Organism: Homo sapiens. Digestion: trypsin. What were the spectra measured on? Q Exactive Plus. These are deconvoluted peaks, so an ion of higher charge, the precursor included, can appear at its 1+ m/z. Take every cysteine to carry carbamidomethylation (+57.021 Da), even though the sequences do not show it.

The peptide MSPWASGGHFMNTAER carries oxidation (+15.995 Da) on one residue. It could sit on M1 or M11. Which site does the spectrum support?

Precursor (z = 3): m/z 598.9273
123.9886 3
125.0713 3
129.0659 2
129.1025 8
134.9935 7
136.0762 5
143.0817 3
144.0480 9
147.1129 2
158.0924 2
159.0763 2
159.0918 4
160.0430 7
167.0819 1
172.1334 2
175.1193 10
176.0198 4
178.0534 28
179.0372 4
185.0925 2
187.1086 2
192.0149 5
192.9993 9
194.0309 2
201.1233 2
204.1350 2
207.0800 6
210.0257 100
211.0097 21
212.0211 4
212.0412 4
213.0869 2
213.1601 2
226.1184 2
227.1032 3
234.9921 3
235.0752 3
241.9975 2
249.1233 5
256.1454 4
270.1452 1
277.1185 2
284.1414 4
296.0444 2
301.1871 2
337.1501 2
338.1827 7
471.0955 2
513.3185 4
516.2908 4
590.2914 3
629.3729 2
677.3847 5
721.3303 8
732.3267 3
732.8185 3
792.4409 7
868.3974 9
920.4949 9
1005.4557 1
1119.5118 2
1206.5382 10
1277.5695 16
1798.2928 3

On the basis of y7+ at 868.3974, y11+ at 1206.5382 and y12+ at 1277.5695, the site that fits is M1, not M11. The modification is on M1: M[+15.9949]SPWASGGHFMNTAER.

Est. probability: 0.99
Fragment ions: y1+ = 175.1193; y5+ = 590.2914; y6+ = 721.3303; y7+ = 868.3974; y8+ = 1005.4557; y10+ = 1119.5118; y11+ = 1206.5382; y12+ = 1277.5695; y13++ = 732.3267; b2+ = 235.0752; y1-NH3+ = 158.0924; a2+ = 207.0800; imm W = 159.0918